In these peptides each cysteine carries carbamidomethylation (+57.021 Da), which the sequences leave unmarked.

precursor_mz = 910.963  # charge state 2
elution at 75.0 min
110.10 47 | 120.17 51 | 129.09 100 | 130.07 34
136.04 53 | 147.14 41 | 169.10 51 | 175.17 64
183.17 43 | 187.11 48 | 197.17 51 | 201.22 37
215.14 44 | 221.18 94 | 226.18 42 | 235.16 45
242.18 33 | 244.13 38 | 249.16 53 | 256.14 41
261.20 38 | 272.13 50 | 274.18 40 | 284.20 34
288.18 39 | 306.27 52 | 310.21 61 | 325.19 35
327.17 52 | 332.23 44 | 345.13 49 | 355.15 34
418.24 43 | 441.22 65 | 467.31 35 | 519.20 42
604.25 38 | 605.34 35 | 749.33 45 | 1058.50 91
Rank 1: ADSAM[Oxidation]SALPVLMVTAEAK (strong)
Molecular formula: C77H133N19O27S2
Calculated monoisotopic mass: 1819.9060 Da
Matched intensity: 26%
Cleavages seen: 8 of 17
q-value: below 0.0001
Neutral mass: 1819.911 Da
Order not shown by the fragments: A1-D2, M5-L8, P9-L11, M12-V13, A15-A17
Ions assigned:
| m/z | ion |
|---|---|
| 129.09 | y1-H2O |
| 1058.50 | y10 |
| 345.13 | b4 |
| 187.11 | b2 |
| 749.33 | y7 |
| 418.24 | y4 |
| 519.20 | y5 |
| 147.14 | y1 |
| 274.18 | b3 |

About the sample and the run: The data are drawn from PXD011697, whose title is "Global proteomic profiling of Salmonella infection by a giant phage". The analysed material came from Salmonella phage SPN3US. Sample details: material: cells; medium: M9CA medium with glucose. Proteins were proteolysed with trypsin. Measured on Orbitrap Fusion Lumos. Fragment masses are of low resolution, good to about 0.5 m/z.